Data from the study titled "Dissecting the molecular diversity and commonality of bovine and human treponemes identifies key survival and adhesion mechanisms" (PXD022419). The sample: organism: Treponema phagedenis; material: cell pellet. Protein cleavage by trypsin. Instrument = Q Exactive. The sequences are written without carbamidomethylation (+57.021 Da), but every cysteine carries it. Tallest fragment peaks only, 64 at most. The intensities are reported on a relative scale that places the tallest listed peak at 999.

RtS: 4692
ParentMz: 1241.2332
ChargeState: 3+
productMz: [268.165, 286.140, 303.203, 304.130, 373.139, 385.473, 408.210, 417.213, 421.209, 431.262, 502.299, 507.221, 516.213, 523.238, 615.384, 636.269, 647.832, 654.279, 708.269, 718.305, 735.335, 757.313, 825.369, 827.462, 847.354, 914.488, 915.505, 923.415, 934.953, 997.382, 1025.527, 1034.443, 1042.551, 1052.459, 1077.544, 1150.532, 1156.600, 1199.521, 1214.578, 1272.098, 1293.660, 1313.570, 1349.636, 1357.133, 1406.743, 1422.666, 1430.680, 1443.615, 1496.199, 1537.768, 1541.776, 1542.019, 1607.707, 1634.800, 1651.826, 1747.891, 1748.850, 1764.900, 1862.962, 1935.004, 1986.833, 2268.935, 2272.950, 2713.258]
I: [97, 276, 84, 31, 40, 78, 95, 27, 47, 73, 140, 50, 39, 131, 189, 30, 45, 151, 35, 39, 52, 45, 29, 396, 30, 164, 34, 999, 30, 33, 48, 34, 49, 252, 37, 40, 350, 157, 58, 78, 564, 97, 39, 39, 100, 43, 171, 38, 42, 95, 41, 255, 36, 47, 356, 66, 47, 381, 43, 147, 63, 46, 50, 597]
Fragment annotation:
  408.21 y4
  523.24 y5
  654.28 y6
  923.42 y9
  1052.46 y10
  1199.52 y11
  1313.57 y12
  636.27 y6-H2O
  1034.44 y10-H2O
  268.17 b3-H2O
  304.13 internal TAM
  373.14 internal NEE
  516.21 internal PTAMD
Interpretation: IATIYSFAANEEQNAIGDIEEENFEPTAMDSSSK [0.60]; alternatively something unlisted [0.40]
Measured neutral mass: 3720.678 Da
Probably mixed in: DIGYTNAEFGLDCDSMAVINMIHNQSPDIAQGVK/3 at m/z 1241.91, with b3 286.14, y3 303.20, y4 431.26, y5 502.30, y6 615.38, b7 735.34, y8 827.46, y10 1042.55, y11 1156.60, y12 1293.66, y13 1406.74, y15 1651.83, y16 1764.90, y18 1935.00